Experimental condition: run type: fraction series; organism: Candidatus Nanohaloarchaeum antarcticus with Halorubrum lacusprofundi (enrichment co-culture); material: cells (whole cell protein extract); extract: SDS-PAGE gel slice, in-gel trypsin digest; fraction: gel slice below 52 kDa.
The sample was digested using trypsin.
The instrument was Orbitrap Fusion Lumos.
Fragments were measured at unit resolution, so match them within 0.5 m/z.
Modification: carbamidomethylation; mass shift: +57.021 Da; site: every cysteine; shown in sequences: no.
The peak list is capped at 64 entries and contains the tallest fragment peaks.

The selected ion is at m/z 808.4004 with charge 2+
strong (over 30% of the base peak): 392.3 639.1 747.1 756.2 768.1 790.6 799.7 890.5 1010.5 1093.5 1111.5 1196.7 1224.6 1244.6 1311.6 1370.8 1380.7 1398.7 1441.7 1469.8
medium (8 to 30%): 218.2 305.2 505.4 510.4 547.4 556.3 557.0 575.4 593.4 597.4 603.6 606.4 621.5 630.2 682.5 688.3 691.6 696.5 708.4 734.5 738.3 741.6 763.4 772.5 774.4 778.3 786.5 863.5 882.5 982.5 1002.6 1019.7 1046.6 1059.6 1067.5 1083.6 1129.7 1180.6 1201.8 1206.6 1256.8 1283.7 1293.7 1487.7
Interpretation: [Gln->pyro-Glu]-QIDQEREQTLSSAK
Estimated confidence: 0.99
Share of listed intensity explained: 56% | Cleavages seen: 11 of 13 | Observed mass: 1614.786 Da | Stretches of unproven order: Q1-I2, Q4-E5
Peak assignments:
y2 218.2
y3 305.2
y4 392.3
y5 505.4
y6 606.4
y7 734.5
y8 863.5
y9 1019.7
y9++ 510.4
y11++ 639.1
y12++ 696.5
b5 597.4
b7 882.5
b8 1010.5
b9 1111.5
b9++ 556.3
b10 1224.6
b11 1311.6
b12 1398.7
b13 1469.8
y9-NH3 1002.6
y13-NH3 1487.7
b9-H2O 1093.5
b10-H2O 1206.6
b11-H2O 1293.7
b12-H2O 1380.7
a8 982.5
a9 1083.6
precursor-H2O++ 799.7